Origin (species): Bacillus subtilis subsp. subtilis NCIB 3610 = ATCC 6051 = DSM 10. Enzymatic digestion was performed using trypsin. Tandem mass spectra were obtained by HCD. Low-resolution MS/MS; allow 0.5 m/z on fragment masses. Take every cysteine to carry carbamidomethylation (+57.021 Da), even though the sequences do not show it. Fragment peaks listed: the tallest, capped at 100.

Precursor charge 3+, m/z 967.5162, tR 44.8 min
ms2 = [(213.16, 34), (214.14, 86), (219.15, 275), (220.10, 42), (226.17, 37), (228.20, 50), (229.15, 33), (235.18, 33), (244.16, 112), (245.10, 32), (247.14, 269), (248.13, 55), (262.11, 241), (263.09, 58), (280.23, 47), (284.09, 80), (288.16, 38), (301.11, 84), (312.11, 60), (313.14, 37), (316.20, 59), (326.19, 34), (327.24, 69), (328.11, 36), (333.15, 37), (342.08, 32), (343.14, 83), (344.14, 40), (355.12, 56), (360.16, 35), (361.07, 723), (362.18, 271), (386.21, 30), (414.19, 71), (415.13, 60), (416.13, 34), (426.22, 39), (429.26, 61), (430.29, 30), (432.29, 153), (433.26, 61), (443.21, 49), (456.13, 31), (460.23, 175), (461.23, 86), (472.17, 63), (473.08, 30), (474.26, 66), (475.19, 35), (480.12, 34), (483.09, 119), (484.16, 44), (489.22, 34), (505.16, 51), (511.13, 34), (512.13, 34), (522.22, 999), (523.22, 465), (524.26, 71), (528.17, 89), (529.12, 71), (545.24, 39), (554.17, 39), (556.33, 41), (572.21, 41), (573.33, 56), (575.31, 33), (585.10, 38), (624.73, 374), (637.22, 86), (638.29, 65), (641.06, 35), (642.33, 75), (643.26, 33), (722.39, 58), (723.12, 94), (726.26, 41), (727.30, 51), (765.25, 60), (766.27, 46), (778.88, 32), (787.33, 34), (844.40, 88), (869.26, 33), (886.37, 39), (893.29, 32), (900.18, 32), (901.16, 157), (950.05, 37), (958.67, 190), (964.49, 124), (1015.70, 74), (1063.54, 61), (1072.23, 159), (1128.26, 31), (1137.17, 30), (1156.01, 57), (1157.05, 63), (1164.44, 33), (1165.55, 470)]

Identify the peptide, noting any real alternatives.
VFNVLGENIDLNEPVPADAKKDPIHR
Estimated confidence: 99%
Could also be: -

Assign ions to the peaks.
219.15,a2
247.14,b2
262.11,y4²⁺
312.11,y2
333.15,a3
343.14,b3-H2O
361.07,b3
460.23,b4
505.16,y4-NH3
522.22,y4
523.22,y4 isotope
573.33,b5
624.73,y11²⁺
637.22,y5
722.39,y13²⁺
844.40,y15²⁺
964.49,y8

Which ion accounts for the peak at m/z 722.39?
Peak at m/z 722.39, assigned y13²⁺: the last 13 residues (PVPADAKKDPIHR), charge 2+.

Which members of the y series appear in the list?
y2, y4, y5, y8, y11, y13 and y15.

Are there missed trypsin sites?
missed=2; after K20 and K21.

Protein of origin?
ATP synthase subunit beta (atpD, P37809), residues 95 to 120.